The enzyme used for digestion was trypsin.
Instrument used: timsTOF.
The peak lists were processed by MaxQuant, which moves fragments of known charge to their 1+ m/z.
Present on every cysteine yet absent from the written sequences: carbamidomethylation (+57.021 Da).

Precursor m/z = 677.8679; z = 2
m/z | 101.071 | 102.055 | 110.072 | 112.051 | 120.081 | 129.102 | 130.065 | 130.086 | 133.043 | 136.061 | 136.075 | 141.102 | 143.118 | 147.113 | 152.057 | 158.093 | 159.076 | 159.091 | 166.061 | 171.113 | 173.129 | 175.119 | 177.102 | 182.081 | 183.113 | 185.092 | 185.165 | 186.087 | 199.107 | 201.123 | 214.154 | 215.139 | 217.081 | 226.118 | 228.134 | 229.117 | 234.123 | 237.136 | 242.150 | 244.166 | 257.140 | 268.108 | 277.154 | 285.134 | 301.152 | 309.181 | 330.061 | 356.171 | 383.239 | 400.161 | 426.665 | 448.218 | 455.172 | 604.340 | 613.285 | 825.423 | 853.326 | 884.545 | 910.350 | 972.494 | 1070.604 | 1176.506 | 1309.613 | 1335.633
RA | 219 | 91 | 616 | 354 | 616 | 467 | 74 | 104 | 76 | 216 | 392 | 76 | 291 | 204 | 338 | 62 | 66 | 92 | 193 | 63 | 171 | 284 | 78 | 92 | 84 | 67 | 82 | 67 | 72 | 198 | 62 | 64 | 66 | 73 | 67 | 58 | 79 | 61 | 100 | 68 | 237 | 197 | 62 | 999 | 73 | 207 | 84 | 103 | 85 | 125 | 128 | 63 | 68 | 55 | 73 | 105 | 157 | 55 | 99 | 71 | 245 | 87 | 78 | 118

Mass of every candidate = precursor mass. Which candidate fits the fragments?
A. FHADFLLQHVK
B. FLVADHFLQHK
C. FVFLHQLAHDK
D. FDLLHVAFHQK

FHADFLLQHVK, candidate A.

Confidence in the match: confident, 99%
Ions assigned: 101.071 = Imm-Q, 110.072 = Imm-H, 120.081 = Imm-F, 129.102 = y1-H2O, 130.086 = y1-NH3, 147.113 = y1, 257.140 = a2, 285.134 = b2, 356.171 = b3, 383.239 = y3, 604.340 = y10 2+, 884.545 = y7, 972.494 = b8, 1070.604 = y9